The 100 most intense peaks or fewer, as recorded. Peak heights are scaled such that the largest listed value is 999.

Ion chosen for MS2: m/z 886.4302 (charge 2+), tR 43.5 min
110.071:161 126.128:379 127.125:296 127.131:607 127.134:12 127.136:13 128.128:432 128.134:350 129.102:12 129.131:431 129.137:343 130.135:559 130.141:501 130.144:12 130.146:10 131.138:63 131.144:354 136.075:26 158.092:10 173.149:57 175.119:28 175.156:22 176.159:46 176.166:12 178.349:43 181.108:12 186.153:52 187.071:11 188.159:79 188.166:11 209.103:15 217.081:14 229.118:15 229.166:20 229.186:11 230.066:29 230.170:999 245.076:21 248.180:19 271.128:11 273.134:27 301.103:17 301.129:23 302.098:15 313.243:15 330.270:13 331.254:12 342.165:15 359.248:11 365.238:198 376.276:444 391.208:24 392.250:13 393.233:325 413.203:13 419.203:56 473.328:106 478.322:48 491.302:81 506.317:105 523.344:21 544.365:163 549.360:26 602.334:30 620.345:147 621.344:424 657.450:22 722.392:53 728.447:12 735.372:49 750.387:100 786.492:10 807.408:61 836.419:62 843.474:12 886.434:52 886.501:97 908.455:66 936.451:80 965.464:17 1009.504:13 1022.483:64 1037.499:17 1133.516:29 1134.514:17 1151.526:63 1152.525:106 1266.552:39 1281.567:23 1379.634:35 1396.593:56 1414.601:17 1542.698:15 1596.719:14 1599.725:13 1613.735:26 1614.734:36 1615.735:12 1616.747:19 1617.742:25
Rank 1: (tmt)-YLDEGETDEDK(tmt)
Confidence: almost certain
Chemical formula: C70[13C]8H120N14[15N]2O30
Calculated mass: 1770.8565 Da
Matched intensity: 84%
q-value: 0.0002
Protein match: N(6)-adenosine-methyltransferase non-catalytic subunit METTL14 (METTL14, Q9HCE5)
Position in protein: 66-76
Organism: Homo sapiens
Measured neutral mass: 1770.846 Da
Ion assignments: 230.170 (cleaved tag), 127.131 (reporter), 130.135 (reporter), 130.141 (reporter), 376.276 (y1), 128.128 (reporter), 129.131 (reporter), 621.344 (b3), 126.128 (reporter), 131.144 (reporter), 128.134 (reporter), 129.137 (reporter), 393.233 (b1), 127.125 (reporter), 365.238 (a1), 620.345 (y3), 1152.525 (b8), 506.317 (b2), 750.387 (b4), 491.302 (y2), 936.451 (b6), 908.455 (a6), 1022.483 (y7), 131.138 (reporter), 1151.526 (y8), 836.419 (y5), 807.408 (b5), 1396.593 (b10), 722.392 (a4), 886.434 (p(2+)), 735.372 (y4), 478.322 (a2), 1266.552 (y9), 1379.634 (y10), 602.334 (y3-H2O), 1133.516 (y8-H2O), 136.075 (Imm-Y), 1281.567 (b9), 245.076 (int DE), 1037.499 (b7), 1134.514 (y8-H2O iso1), 965.464 (y6), 302.098 (int DEG), 229.118 (int LD), 217.081 (int TD), 127.136 (reporter), 1009.504 (a7), 127.134 (reporter), 130.144 (reporter), 359.248 (y1-NH3), 187.071 (int EG), 130.146 (reporter)

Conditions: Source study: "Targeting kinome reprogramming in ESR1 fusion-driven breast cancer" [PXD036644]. Organisms in this study: Homo sapiens and Mus musculus. For digestion, trypsin was used. Precursors were fragmented using HCD; instrument: LTQ Orbitrap.